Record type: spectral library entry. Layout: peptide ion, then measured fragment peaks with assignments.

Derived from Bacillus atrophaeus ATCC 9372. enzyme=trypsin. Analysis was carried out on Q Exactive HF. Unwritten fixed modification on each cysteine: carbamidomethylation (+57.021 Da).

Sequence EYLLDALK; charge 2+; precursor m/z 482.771
  70.066,5
  72.081,15
  84.045,3 immonium E-H2O
  84.081,8 immonium K-NH3
  86.097,100 immonium L/I
  102.055,4 a(1)
  120.081,6
  129.102,7 y(1)-H2O
  130.086,5 y(1)-NH3
  136.075,14 immonium Y
  143.118,4
  147.112,15 y(1)
  171.112,3
  175.119,4
  185.164,3
  199.180,7 internal LL-CO
  227.175,3 internal LL
  229.118,2 internal LD
  247.107,21
  260.196,9 y(2)
  265.118,20 a(2)
  269.124,3
  275.101,4 b(2)-H2O
  281.652,3
  293.112,3 b(2)
  300.156,9 internal LDA
  331.233,12 y(3)
  342.201,4 internal LLD
  345.223,4
  360.187,3
  385.243,2
  388.186,6 b(3)-H2O
  413.240,5 internal LLDA
  423.514,2
  446.260,26 y(4)
  494.294,2
  559.342,32 y(5)
  562.297,5
  563.298,6
  672.425,15 y(6)
How sure: 99%

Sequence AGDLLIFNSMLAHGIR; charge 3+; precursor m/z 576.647
  120.081,48 immonium F
  129.066,19 b(2)
  129.102,12
  172.107,8
  175.119,18 y(1)
  199.180,44 internal LL-CO
  201.122,20 internal DL-CO
  227.175,32 internal LL
  229.118,15 internal DL
  233.164,30 internal IF-CO
  244.092,100 b(3)
  261.159,16 internal IF
  262.118,17 internal FN
  286.139,17 internal GDL
  312.154,21
  329.181,43 a(4)
  345.225,27 y(3)
  349.149,10 internal FNS
  357.176,38 b(4)
  397.241,8
  399.224,11 y(7)++
  424.255,12
  425.239,18
  442.265,18 a(5)
  442.740,12 y(8)++
  470.260,20 b(5)
  482.284,38 y(4)
  499.763,20 y(9)++
  553.319,60 y(5)
  564.788,11 y(10)-NH3++
  565.283,9
  573.297,40 y(10)++
  629.838,23 y(11)++
  666.403,63 y(6)
  686.381,8 y(12)++
  797.445,34 y(7)
  884.476,53 y(8)
  981.492,8 y(9)-NH3
  998.517,66 y(9)
  1145.585,53 y(10)
How sure: 99%